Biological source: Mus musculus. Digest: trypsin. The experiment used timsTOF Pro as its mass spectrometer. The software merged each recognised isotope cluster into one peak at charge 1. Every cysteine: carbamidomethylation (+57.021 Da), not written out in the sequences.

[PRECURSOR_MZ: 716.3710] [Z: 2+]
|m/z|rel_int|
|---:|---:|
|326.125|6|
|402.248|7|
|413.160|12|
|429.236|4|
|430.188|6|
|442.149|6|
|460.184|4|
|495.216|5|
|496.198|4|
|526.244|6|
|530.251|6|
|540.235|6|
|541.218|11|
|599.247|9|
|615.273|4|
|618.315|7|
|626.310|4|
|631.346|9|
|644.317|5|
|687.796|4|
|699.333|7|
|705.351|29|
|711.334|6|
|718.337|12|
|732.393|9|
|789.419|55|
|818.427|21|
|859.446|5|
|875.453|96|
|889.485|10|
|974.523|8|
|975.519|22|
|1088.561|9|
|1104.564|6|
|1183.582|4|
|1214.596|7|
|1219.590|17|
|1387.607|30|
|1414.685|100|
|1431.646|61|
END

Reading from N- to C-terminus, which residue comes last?
Arginine [R].

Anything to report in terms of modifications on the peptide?
No modification to report.

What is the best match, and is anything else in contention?
LVDESVGTTQNLR
How sure: 99%
Alternative assignments: none in contention

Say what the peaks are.
402.248 -> y3, 631.346 -> y5, 732.393 -> y6, 789.419 -> y7, 975.519 -> y9, 1104.564 -> y10, 1219.590 -> y11, 526.244 -> b5-H2O

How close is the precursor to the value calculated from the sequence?
Theoretical m/z 716.3755; mass error -6.3 ppm.

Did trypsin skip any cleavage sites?
There are none.

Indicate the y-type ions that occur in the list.
y3, y5, y6, y7, y9, y10 and y11.

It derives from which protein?
Collagen alpha-5(VI) chain (Col6a5, A6H584), residues 272 to 284.